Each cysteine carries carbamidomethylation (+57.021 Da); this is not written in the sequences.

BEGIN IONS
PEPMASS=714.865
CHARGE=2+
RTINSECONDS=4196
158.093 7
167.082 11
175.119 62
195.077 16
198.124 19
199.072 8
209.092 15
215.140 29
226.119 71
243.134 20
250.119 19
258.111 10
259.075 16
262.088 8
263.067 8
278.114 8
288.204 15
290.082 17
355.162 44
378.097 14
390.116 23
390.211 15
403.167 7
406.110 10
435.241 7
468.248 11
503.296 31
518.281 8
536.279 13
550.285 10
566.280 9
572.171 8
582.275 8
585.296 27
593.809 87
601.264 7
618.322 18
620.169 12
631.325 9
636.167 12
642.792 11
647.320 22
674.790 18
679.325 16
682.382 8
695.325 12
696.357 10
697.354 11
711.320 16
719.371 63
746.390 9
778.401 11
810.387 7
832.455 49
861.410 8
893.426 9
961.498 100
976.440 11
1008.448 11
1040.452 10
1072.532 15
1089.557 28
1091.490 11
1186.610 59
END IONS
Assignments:
y1	175.119
y3	390.211
y4	503.296
y5	618.322
y6	719.371
y7	832.455
y8	961.498
y9	1089.557
y10	1186.610
y10^2	593.809
b2	243.134
b4	468.248
y1-NH3	158.093
y9-NH3	1072.532
y9-H2O^2	536.279
y10-NH3^2	585.296
a2	215.140
PQ-CO internal	198.124
PQ internal	226.119
QE internal	258.111
EPQ internal	355.162
Shortlist:
  IEPQEITDLSQR, 90%
Formula: C60H101N17O23; Monoisotopic mass: 1427.7256 Da; Explained intensity: 61%; Precursor neutral mass: 1427.715 Da; Residues the ladder does not order: I1-E2, S10-Q11
Probably mixed in: QM(+15.99)M(+15.99)DDVEMMIR [z=2] - y2 288.204, y4 550.285, y5 679.325, y6 778.401, y7 893.426, y8 1008.448

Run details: The sample comes from Bombyx mori. Sample details: material: whole animal; time: pupa, day 3 post-pupation; stage: pupa. The sample was digested using trypsin. Fragmentation by HCD; spectra measured on Orbitrap Exploris 480.